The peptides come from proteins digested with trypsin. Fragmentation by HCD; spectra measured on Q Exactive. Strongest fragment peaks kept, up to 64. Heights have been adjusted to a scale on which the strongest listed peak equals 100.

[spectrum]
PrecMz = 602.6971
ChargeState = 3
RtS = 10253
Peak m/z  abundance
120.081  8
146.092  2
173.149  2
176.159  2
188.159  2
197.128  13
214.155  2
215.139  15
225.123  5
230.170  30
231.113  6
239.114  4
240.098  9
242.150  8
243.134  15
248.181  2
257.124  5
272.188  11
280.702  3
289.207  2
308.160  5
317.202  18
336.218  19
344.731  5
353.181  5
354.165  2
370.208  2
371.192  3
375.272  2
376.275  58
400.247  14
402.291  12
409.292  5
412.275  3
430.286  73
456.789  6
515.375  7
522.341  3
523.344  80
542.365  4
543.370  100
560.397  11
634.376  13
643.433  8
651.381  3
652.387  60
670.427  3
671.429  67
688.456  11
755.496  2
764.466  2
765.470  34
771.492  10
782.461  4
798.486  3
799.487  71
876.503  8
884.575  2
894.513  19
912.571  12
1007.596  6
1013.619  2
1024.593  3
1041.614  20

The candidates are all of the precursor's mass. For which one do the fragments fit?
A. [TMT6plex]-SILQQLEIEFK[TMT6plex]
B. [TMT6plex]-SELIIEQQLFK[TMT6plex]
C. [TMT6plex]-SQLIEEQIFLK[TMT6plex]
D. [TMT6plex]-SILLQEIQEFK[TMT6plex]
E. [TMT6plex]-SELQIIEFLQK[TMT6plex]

A, peptide [TMT6plex]-SILQQLEIEFK[TMT6plex]. Matched fragment ions of the b and y series: 13 for A, 3 for B, 3 for C, 6 for D and 2 for E.

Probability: 99%
Peaks accounted for: 120.081 is Imm-F | 214.155 is internal LQ-28 | 215.139 is internal LE-28 | 225.123 is internal LE-18 | 230.170 is whole tag | 242.150 is internal LQ | 243.134 is internal LE | 257.124 is internal QQ | 289.207 is a1 | 317.202 is b1 | 353.181 is internal QLE-18 | 370.208 is internal LQQ | 371.192 is internal QLE | 376.275 is y1 | 402.291 is a2 | 412.275 is b2-18 | 430.286 is b2 | 515.375 is a3 | 523.344 is y2 | 543.370 is b3 | 634.376 is y3-18 | 643.433 is a4 | 652.387 is y3 | 671.429 is b4 | 765.470 is y4 | 771.492 is a5 | 782.461 is b5-17 | 799.487 is b5 | 876.503 is y5-18 | 884.575 is a6 | 894.513 is y5 | 912.571 is b6 | 1007.596 is y6 | 1013.619 is a7 | 1024.593 is b7-17 | 1041.614 is b7